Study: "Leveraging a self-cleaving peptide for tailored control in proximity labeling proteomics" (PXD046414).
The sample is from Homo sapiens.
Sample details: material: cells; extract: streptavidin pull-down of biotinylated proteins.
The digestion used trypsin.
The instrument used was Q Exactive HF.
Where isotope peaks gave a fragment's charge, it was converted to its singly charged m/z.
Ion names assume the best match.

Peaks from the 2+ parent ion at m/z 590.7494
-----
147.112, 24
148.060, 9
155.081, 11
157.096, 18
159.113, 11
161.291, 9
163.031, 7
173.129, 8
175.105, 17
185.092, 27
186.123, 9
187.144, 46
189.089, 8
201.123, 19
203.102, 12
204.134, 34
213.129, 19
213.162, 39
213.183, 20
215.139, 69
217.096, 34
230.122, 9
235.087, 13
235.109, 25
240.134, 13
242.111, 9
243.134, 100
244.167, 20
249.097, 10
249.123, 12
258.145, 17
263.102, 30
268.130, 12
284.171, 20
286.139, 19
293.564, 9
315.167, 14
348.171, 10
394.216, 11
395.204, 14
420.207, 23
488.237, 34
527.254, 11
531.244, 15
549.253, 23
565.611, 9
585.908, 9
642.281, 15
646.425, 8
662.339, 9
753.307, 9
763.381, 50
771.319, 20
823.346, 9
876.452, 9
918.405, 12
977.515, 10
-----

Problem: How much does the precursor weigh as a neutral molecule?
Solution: 1179.484 Da, obtained as 2 × (m/z − 1.00728).

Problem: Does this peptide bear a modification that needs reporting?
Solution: Modifications to report: none.

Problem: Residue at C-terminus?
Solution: K (lysine).

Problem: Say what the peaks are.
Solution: y1+ at 147.112, a2+ at 235.109, b2+ at 263.102, y2+ at 284.171, y3-H2O+ at 394.216, y3-NH3+ at 395.204, y4+ at 527.254, y5+ at 642.281, y6-H2O+ at 753.307, y6+ at 771.319

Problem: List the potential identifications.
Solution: FDFEDDQHK - 0.99

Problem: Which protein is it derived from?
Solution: Histone-lysine N-methyltransferase 2C (KMT2C, Q8NEZ4), residues 4888 to 4896 (other genes whose proteins hold it: 1).

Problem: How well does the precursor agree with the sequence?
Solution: A theoretical m/z of 590.7489 puts the error at +0.8 ppm.

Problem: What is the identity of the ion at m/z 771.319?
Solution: The peak at m/z 771.319 is the ion y6+, which here means the last 6 residues (EDDQHK), charge 1+.

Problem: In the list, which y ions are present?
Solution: y1, y2, y4, y5 and y6.